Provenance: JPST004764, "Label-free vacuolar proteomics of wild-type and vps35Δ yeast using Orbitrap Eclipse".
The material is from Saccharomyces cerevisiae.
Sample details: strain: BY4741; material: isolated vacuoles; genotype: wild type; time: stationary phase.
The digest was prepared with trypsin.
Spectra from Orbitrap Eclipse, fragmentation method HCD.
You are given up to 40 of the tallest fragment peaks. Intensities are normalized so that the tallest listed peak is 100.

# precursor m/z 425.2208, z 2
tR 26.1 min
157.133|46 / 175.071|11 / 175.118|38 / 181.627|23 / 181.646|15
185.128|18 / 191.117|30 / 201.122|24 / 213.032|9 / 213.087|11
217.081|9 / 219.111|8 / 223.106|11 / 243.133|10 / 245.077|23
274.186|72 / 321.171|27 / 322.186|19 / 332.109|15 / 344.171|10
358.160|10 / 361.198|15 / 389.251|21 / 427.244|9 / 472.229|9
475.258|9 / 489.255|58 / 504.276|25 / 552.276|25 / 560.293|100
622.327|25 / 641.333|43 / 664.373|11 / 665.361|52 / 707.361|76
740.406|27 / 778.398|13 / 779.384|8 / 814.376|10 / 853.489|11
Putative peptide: AAFAQWR
Confidence: near certain
PTMs: none | Monoisotopic mass: 848.4293 Da | Error: -2.7 ppm | Intensity explained: 27% | Cleavages seen: 5 of 6 | From protein: Pore membrane protein of 33 kDa (POM33, Q12164) | Species: Saccharomyces cerevisiae | Neutral mass: 848.427 Da
Peak annotations:
y4	560.293
y5	707.361
y1	175.118
y2	361.198
y6	778.398
y2-NH3	344.171
y3-NH3	472.229